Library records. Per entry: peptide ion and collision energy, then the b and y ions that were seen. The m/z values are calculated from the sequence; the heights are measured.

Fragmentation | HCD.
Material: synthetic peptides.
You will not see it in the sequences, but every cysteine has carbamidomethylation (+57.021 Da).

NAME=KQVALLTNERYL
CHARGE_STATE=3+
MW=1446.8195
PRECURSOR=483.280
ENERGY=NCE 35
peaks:
132.102=80 "y1"
257.161=70 "b2"
295.165=50 "y2"
347.680=10 "y5++"
356.229=130 "b3"
377.745=20 "b7++"
398.203=20 "y6++"
427.266=310 "b4"
451.266=210 "y3"
540.350=999 "b5"
577.338=20 "b10++"
580.309=370 "y4"
653.434=260 "b6"
694.352=799 "y5"
754.482=20 "b7"
795.400=719 "y6"
908.484=60 "y7"

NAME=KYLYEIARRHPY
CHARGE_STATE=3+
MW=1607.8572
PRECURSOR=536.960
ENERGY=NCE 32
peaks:
182.081=20 "y1"
279.134=90 "y2"
292.166=30 "b2"
416.193=20 "y3"
456.762=70 "y7++"
521.283=40 "y8++"
602.815=200 "y9++"
659.357=719 "y10++"
740.888=999 "y11++"

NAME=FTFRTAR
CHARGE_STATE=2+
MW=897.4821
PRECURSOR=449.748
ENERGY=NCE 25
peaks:
175.119=999 "y1"
246.156=48 "y2"
249.123=516 "b2"
325.690=210 "y5++"
347.204=258 "y3"
376.214=193 "y6++"
552.293=64 "b4"
653.341=81 "b5"
724.378=935 "b6"

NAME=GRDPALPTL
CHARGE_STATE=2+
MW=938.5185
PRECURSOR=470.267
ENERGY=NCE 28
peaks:
132.102=40 "y1"
233.150=60 "y2"
305.669=20 "b6++"
329.157=40 "b3"
330.202=330 "y3"
354.195=40 "b7++"
404.719=20 "b8++"
443.286=10 "y4"
497.247=120 "b5"
610.331=999 "b6"
808.431=70 "b8"

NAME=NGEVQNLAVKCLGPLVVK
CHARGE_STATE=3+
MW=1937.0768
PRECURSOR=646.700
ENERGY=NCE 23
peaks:
147.113=20 "y1"
172.072=200 "b2"
246.181=40 "y2"
301.114=330 "b3"
400.183=80 "b4"
507.312=170 "y9++"
528.241=10 "b5"
555.386=40 "y5"
556.847=70 "y10++"
592.365=130 "y11++"
607.303=20 "b11++"
612.408=150 "y6"
648.907=60 "y12++"
705.929=220 "y13++"
725.492=50 "y7"
769.958=629 "y14++"
819.492=999 "y15++"
884.013=300 "y16++"
885.523=70 "y8"
912.524=180 "y17++"
925.474=20 "b9"
1013.618=20 "y9"

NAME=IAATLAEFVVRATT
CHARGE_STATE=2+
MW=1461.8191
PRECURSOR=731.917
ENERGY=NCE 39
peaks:
120.066=30 "y1"
185.128=999 "b2"
221.113=30 "y2"
256.166=300 "b3"
357.213=260 "b4"
448.251=200 "y4"
470.297=30 "b5"
547.320=200 "y5"
646.388=230 "y6"
793.457=410 "y7"
916.514=20 "b9"
922.499=400 "y8"
993.536=679 "y9"
1106.620=250 "y10"
1171.683=20 "b11"
1207.668=150 "y11"
1278.705=140 "y12"
1349.742=70 "y13"

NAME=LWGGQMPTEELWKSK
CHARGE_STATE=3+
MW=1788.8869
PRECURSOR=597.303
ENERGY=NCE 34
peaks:
147.113=539 "y1"
234.145=310 "y2"
300.171=260 "b2"
362.240=230 "y3"
510.772=40 "y8++"
542.272=90 "b5"
548.319=220 "y4"
559.298=310 "y9++"
624.818=100 "y10++"
661.403=160 "y5"
673.313=80 "b6"
688.848=40 "y11++"
745.869=180 "y13++"
790.446=140 "y6"
838.909=70 "y14++"
919.488=110 "y7"
1000.456=90 "b9"
1020.536=180 "y8"
1117.589=999 "y9"
1129.498=30 "b10"
1248.629=100 "y10"

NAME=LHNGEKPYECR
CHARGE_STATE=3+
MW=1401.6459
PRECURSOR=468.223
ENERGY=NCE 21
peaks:
251.150=370 "b2"
335.150=30 "y2"
340.180=10 "b6++"
362.658=200 "y5++"
365.193=40 "b3"
388.706=30 "b7++"
426.705=10 "y6++"
464.192=40 "y3"
470.238=20 "b8++"
519.737=120 "y8++"
551.257=70 "b5"
576.759=999 "y9++"
627.255=30 "y4"
645.288=70 "y10++"
679.352=60 "b6"
724.308=130 "y5"

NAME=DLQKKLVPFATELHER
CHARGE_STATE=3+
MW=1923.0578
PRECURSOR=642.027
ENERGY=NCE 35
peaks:
175.119=410 "y1"
221.114=120 "y3++"
229.118=300 "b2"
277.656=100 "y4++"
304.162=200 "y2"
342.177=50 "y5++"
357.177=190 "b3"
363.729=30 "b6++"
392.701=190 "y6++"
413.263=50 "b7++"
428.220=80 "y7++"
441.220=500 "y3"
461.790=20 "b8++"
485.272=50 "b4"
501.754=80 "y8++"
550.280=430 "y9++"
554.305=699 "y4"
570.842=30 "b10++"
599.814=20 "y10++"
613.367=130 "b5"
683.347=430 "y5"
685.888=10 "b12++"
720.404=10 "y12++"
726.451=240 "b6"
742.430=30 "b13++"
784.395=889 "y6"
825.519=320 "b7"
855.432=999 "y7"
1002.500=480 "y8"
1069.641=10 "b9"
1099.553=689 "y9"
1140.678=20 "b10"
1198.621=40 "y10"
1311.706=20 "y11"